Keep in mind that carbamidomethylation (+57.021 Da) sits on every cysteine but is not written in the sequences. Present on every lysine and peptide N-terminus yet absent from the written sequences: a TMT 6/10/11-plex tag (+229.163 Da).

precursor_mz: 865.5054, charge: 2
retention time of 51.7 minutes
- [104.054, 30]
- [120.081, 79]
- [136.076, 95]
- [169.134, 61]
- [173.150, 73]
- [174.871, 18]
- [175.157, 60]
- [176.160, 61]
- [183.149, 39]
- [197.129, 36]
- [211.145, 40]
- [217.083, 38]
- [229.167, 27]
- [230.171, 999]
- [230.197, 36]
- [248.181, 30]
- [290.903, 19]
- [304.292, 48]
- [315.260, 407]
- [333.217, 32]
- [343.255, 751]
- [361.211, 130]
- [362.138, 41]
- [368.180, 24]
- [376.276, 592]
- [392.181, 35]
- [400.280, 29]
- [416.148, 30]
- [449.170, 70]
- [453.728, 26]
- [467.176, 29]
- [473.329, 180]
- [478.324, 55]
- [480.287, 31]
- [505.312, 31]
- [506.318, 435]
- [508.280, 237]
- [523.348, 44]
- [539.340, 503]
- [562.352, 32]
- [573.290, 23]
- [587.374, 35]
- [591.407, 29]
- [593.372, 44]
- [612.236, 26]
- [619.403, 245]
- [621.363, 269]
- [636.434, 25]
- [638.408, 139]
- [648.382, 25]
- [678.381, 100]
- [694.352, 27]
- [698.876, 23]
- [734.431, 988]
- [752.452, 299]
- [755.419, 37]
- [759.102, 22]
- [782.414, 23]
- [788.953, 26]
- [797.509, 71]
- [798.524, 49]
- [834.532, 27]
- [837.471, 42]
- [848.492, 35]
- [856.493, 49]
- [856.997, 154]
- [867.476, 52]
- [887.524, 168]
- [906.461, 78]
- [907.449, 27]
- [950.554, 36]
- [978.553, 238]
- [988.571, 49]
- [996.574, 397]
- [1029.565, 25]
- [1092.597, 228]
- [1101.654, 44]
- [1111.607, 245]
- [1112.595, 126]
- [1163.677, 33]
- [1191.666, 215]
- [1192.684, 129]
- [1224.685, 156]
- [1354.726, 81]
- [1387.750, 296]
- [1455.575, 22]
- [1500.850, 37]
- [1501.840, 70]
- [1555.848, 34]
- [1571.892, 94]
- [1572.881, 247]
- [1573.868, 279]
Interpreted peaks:
- imm M, 104.054
- imm Y, 136.076
- cleaved tag, 230.171
- a1, 315.260
- b1, 343.255
- y1, 376.276
- int(YLD), 392.181
- a2, 478.324
- b2, 506.318
- y2, 539.340
- a3, 591.407
- b3, 619.403
- y3, 638.408
- b4, 734.431
- y4, 752.452
- precursor-H2O++, 856.493
- precursor-NH3++, 856.997
- a6, 950.554
- b6, 978.553
- y6, 996.574
- b7, 1092.597
- y7, 1111.607
- a8, 1163.677
- b8, 1191.666
- y8, 1224.685
- b9, 1354.726
- y9, 1387.750
Best candidate: IYLDMLNVYK
ID confidence: secure, 99%
Lower-ranked matches: none
Modified residues: only the fixed ones
Chemical formula: C76[13C]8H134N14[15N]2O20S
Monoisotopic mass: 1728.9890 Da
Share of listed intensity explained: 66%
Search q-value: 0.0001
Order not shown by the fragments: M5-L6

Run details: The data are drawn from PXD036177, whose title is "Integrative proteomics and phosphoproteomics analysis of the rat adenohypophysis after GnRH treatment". Species of origin: Rattus norvegicus. Conditions of this sample: material: adenohypophysis; multiplexed conditions: negative control and GnRH (gonadorelin) treated. Enzyme used for proteolysis: trypsin. Precursors were fragmented using HCD; instrument: Q Exactive HF.